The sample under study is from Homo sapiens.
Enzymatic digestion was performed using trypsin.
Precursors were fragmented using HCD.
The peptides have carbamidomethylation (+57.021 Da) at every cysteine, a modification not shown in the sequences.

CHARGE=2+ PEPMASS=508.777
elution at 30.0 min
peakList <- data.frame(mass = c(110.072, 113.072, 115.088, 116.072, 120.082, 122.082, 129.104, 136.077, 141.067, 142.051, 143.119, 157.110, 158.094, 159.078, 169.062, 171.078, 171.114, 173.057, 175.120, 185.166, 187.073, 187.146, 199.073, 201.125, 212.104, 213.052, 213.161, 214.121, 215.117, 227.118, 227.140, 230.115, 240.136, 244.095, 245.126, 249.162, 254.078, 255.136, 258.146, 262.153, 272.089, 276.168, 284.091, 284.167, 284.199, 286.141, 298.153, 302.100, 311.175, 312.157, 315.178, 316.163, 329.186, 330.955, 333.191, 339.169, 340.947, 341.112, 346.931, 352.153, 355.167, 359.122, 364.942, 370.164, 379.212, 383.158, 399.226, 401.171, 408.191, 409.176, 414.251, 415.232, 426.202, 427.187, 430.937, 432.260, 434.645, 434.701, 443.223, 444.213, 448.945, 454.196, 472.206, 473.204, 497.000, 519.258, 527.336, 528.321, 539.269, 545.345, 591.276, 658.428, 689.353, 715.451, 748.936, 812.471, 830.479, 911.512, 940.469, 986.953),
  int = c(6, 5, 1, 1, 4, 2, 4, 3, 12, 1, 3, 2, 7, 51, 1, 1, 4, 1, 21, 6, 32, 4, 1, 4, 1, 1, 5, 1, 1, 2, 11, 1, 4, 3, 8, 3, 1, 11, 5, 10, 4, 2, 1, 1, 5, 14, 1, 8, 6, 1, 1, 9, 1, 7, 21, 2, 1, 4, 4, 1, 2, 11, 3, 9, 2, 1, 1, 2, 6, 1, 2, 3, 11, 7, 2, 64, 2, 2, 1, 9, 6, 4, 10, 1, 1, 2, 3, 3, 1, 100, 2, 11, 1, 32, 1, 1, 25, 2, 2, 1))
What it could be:
1) N(deam)ADGLIVASR - 99%
Molecular formula: C42H73N13O16
Calculated monoisotopic mass: 1015.5298 Da
Intensity explained: 74%
Cleavages seen: 8 of 9
Neutral mass: 1015.539 Da
Stretches of unproven order: N1-A2
Assigned peaks: 545.35 y(5); 432.26 y(4); 159.08 a(2); 715.45 y(7); 187.07 b(2); 830.48 y(8); 175.12 y(1); 333.19 y(3); 286.14 internal-DGL; 359.12 b(4); 658.43 y(6); 262.15 y(2); 472.21 b(5); 316.16 y(3)-NH3; 444.21 a(5); 245.13 y(2)-NH3; 302.10 b(3); 158.09 y(1)-NH3; 185.17 internal-IV-CO; 258.15 internal-VAS; 213.16 internal-IV; 284.20 internal-GLI; 341.11 b(4)-H2O; 454.20 b(5)-H2O; 171.11 internal-GL; 240.14 internal-VAS-H2O; 143.12 internal-GL-CO; 528.32 y(5)-NH3; 527.34 y(5)-H2O; 244.10 internal-ADG; 415.23 y(4)-NH3; 414.25 y(4)-H2O; 157.11 y(1)-H2O; 399.23 internal-DGLI; 812.47 y(8)-H2O; 169.06 b(2)-H2O; 173.06 internal-DG; 315.18 y(3)-H2O; 284.09 b(3)-H2O